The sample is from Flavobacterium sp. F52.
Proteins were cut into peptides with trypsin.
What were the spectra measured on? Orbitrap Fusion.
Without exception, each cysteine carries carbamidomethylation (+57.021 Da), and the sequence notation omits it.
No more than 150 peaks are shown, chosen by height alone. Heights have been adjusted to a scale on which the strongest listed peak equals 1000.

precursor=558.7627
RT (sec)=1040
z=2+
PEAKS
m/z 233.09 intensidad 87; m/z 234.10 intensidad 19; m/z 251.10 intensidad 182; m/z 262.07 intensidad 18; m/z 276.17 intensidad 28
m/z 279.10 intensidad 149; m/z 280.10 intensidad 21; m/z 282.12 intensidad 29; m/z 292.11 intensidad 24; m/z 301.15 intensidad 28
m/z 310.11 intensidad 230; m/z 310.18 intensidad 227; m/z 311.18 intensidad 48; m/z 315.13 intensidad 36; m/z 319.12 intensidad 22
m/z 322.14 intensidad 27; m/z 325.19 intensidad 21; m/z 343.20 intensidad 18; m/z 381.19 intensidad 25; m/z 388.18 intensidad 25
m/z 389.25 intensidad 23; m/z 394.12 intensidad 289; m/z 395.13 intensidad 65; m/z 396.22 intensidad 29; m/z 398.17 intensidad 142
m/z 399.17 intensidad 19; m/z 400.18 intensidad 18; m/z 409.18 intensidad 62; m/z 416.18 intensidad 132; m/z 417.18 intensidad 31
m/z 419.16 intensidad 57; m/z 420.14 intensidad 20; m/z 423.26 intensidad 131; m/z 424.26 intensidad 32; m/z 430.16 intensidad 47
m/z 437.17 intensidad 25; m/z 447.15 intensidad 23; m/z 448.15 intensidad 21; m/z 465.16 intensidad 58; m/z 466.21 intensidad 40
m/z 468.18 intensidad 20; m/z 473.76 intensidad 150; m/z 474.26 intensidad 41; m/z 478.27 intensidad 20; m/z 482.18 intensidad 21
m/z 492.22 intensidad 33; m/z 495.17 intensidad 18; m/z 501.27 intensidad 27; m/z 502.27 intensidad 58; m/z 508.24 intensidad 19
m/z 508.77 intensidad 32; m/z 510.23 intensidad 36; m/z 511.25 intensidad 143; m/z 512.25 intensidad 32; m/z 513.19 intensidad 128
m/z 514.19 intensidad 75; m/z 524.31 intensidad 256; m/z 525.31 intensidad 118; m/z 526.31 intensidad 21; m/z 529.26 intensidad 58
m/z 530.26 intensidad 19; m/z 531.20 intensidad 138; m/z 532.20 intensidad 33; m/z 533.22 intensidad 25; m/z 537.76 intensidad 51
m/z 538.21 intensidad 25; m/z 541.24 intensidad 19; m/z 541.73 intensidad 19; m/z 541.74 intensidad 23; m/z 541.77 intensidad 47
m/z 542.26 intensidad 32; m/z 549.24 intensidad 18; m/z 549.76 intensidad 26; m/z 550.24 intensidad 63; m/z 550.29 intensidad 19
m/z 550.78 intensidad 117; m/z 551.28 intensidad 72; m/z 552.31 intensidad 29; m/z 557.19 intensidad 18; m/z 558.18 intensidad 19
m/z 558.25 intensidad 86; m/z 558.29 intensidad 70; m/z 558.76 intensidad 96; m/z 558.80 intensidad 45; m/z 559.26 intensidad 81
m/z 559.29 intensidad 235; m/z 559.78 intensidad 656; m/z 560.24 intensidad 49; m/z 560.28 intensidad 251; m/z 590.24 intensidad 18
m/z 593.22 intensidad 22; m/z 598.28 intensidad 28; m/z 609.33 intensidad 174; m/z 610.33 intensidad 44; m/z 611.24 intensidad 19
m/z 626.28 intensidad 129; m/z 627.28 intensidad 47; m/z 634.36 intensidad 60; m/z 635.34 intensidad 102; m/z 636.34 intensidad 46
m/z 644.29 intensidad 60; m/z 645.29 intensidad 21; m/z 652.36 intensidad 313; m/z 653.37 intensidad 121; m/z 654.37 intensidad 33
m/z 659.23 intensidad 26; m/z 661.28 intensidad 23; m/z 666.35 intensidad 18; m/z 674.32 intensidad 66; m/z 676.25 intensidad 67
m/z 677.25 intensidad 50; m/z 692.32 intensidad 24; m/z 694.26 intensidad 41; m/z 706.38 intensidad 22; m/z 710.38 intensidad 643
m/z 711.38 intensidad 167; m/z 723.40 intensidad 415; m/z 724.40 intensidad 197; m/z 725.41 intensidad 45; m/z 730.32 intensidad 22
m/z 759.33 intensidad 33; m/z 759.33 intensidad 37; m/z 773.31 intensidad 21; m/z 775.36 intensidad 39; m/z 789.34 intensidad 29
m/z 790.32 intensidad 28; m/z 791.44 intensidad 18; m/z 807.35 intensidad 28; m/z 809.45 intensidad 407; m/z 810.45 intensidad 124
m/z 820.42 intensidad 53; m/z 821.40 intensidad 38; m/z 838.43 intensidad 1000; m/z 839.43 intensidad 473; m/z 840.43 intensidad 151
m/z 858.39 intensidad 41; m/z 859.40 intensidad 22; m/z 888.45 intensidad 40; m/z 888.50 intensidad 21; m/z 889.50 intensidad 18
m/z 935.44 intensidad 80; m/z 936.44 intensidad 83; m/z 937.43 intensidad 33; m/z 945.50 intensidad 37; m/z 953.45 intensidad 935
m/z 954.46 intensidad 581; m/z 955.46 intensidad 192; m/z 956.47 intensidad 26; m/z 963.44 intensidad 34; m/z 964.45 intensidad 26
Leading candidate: YDDAQTIYK - firm
Modifications: none
Elemental formula: C50H73N11O18
Matched intensity: 53%
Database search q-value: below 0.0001
Residues whose order the peaks leave open: Y8-K9
Fragment annotation: 838.43 [y7], 953.45 [y8], 954.46 [y8 isotope], 839.43 [y7 isotope], 723.40 [y6], 652.36 [y5], 394.12 [b3], 524.31 [y4], 310.18 [y2], 724.40 [y6 isotope], 955.46 [y8 2nd isotope], 251.10 [a2], 840.43 [y7 2nd isotope], 279.10 [b2], 416.18 [int. DAQT], 423.26 [y3], 653.37 [y5 isotope], 525.31 [y4 isotope], 635.34 [y5-NH3], 558.76 [precursor++], 936.44 [y8-H2O isotope], 559.26 [precursor++ isotope], 935.44 [y8-H2O], 676.25 [b6-H2O], 395.13 [b3 isotope], 634.36 [y5-H2O], 465.16 [b4], 820.42 [y7-H2O], 677.25 [b6-NH3], 311.18 [y2 isotope], 430.16 [int. DDAQ], 636.34 [y5-NH3 isotope], 725.41 [y6 2nd isotope], 694.26 [b6], 821.40 [y7-NH3], 315.13 [int. DAQ], 654.37 [y5 2nd isotope], 424.26 [y3 isotope], 417.18 [int. DAQT isotope], 789.34 [b7-H2O], 301.15 [int. AQT], 807.35 [b7], 790.32 [b7-NH3], 956.47 [y8 3rd isotope], 549.76 [precursor-H2O++], 437.17 [a4], 447.15 [b4-H2O], 706.38 [y6-NH3], 593.22 [b5], 526.31 [y4 2nd isotope], 280.10 [b2 isotope], 343.20 [int. QTI]